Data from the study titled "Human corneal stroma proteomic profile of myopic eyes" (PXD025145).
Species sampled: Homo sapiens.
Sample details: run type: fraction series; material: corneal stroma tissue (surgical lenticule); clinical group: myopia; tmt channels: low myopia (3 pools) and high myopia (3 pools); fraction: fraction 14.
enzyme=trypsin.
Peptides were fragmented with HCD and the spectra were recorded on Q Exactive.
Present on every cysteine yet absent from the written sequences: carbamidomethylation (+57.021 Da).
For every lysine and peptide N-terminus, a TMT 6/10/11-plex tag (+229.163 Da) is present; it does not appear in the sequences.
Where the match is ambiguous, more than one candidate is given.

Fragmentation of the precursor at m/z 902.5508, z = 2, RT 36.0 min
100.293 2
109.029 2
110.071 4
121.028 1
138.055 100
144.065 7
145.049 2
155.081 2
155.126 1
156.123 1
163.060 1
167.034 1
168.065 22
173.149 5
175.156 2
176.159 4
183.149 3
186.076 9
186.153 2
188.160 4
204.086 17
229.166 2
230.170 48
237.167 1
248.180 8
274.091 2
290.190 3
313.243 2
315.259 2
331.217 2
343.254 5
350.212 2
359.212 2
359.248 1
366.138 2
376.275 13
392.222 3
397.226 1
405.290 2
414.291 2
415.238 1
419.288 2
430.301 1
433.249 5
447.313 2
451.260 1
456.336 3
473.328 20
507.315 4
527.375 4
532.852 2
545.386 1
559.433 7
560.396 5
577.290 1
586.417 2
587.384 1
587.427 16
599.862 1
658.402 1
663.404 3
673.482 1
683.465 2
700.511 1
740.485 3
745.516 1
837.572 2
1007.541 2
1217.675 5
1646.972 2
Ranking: {"KPLNTEGVMK": "90%"}
Modifications: only the fixed ones
Matched intensity: 26%
Bond coverage: 6 of 9
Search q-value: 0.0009
From protein: Coagulation factor XIII A chain (F13A1, P00488)
Position in protein: 505-514
Observed mass: 1803.087 Da
Order taken from the database: P2-L3, N4-E6
Identified fragments:
376.275  y1
507.315  y2
663.404  y4
1007.541  y7
1217.675  y9
587.427  b1
599.862  b7(2+)
359.248  y1-NH3
559.433  a1
230.170  tag ion